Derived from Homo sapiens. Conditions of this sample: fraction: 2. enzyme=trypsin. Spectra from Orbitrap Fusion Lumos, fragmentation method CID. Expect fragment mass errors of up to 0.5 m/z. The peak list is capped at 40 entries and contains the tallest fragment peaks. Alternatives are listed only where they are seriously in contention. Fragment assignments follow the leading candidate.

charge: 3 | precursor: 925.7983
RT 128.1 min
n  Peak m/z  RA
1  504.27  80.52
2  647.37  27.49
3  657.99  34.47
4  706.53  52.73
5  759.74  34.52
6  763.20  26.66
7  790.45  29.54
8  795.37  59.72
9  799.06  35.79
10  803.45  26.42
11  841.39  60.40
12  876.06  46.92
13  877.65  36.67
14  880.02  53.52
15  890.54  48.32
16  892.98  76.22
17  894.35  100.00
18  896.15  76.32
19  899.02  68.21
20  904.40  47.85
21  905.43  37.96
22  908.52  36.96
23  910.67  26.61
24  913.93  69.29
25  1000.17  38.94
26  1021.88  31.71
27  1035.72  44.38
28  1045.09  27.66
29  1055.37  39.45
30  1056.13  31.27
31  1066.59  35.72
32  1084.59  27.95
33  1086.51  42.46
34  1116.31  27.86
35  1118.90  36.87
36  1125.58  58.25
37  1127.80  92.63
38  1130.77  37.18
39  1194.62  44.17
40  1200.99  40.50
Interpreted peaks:
504.27	y2+
706.53	y4+
890.54	y6+
1000.17	b15++
1035.72	b16++
1086.51	b17++
1125.58	b7+
1200.99	b19++
Possible sequences: {"[+229.1629]-EMVEM[+15.9949]LFSDDSDLQLATTQK[+229.1629]": 0.60, "[+229.1629]-EM[+15.9949]VEMLFSDDSDLQLATTQK[+229.1629]": 0.30}
Same sequence; the site is what is uncertain.
Protein's organism: Homo sapiens
Neutral mass: 2774.373 Da